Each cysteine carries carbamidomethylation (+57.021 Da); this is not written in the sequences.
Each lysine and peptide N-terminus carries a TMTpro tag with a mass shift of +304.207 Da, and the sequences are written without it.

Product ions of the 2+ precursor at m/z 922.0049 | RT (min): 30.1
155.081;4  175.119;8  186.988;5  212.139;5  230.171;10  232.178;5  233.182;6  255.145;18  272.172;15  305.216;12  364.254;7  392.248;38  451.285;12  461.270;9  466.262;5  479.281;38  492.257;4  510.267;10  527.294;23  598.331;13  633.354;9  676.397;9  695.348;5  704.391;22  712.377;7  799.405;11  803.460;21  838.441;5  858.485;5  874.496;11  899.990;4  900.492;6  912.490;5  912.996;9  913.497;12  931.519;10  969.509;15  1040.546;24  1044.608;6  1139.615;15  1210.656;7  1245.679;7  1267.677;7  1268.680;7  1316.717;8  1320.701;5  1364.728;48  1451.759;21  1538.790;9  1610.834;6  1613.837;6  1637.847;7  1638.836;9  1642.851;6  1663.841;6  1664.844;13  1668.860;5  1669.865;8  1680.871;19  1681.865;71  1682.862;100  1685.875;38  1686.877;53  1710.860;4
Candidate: SSPGAVAGLSNAPGTPR
P(correct): 99%
Modifications: only the fixed ones; Calculated mass: 1841.9920 Da; Mass error: +1.8 ppm; From protein: Single-stranded DNA-binding protein 4 (SSBP4, Q9BWG4); Taxon: Homo sapiens; Precursor neutral mass: 1841.995 Da
Peak assignments: 155.081 [internal PG], 175.119 [y1], 255.145 [y2-NH3], 272.172 [y2], 305.216 [cleaved tag], 364.254 [a1], 392.248 [b1], 451.285 [a2], 461.270 [b2-H2O], 479.281 [b2], 510.267 [y5-NH3], 527.294 [y5], 598.331 [y6], 633.354 [b4], 676.397 [a5], 695.348 [y7-NH3], 704.391 [b5], 712.377 [y7], 799.405 [y8], 803.460 [b6], 874.496 [b7], 912.490 [y9], 912.996 [parent-H2O++], 913.497 [parent-NH3++], 931.519 [b8], 969.509 [y10], 1040.546 [y11], 1044.608 [b9], 1139.615 [y12], 1210.656 [y13], 1245.679 [b11], 1267.677 [y14], 1268.680 [y14 M+1], 1316.717 [b12], 1364.728 [y15], 1451.759 [y16]

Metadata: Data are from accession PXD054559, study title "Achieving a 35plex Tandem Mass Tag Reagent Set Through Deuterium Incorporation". Species sampled: Homo sapiens. Experimental condition: material: cells. Digestion enzyme: trypsin. Fragmentation = HCD.